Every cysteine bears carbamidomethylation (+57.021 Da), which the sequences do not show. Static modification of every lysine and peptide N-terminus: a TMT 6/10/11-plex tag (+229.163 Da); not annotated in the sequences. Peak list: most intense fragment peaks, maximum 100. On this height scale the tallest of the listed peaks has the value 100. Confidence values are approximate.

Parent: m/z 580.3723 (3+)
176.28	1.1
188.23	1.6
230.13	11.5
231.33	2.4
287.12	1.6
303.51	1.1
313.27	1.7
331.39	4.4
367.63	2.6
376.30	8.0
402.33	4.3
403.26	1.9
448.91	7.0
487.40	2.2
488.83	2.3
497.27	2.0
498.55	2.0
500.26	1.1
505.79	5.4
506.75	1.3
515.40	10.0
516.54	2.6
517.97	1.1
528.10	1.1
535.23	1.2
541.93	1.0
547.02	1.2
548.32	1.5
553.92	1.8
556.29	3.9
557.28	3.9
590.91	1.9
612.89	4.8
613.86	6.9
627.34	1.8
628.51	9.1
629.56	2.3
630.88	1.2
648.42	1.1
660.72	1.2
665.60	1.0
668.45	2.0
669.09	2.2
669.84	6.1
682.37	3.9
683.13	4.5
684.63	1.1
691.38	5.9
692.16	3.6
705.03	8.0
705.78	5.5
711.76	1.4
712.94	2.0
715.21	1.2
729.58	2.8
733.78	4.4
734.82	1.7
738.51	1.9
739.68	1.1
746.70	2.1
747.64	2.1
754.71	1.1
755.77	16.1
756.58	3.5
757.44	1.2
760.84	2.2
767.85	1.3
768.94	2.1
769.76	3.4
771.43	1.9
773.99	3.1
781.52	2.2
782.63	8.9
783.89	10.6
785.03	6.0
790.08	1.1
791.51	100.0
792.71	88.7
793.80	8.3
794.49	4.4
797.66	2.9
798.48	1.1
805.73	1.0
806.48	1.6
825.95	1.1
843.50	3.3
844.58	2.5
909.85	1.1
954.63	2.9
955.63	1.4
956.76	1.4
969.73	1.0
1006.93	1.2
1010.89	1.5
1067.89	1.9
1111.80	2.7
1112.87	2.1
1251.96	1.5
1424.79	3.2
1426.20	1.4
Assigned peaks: 515.40 (b(3)), 628.51 (b(4)), 705.03 (y(8) 2+), 376.30 (y(1)), 448.91 (y(3) 2+), 612.89 (y(6) 2+), 331.39 (b(1)), 402.33 (b(2)), 843.50 (b(6)), 729.58 (b(5)), 1111.80 (y(5)), 516.54 (b(3) M+1), 629.56 (b(4) M+1), 487.40 (a(3)), 1112.87 (y(5) M+1)
First choice: TALITNYKK (prob. 99%)
Elemental formula: C72[13C]12H142N15[15N]3O20
Calculated mass: 1738.0961 Da
Cleavages seen: 7 of 8
Source protein: 14-3-3 domain-containing protein (PECAL_4P08610, A0A8J2SJV0)
Precursor neutral mass: 1738.095 Da
Stretches of unproven order: Y7-K8

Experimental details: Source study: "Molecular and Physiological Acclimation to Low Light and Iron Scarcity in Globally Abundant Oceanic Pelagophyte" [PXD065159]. organism=Pelagomonas calceolata. Experimental condition: strain: CCMP1756; material: cells; medium: Aquil synthetic seawater; mixed conditions: iron replete, deplete and resupply at high and low light, day and night, plus pooled reference; fraction: 4. Proteolytic enzyme: trypsin. MS/MS on LTQ Orbitrap Velos, fragmentation by CID. Fragment masses are of low resolution, good to about 0.5 m/z.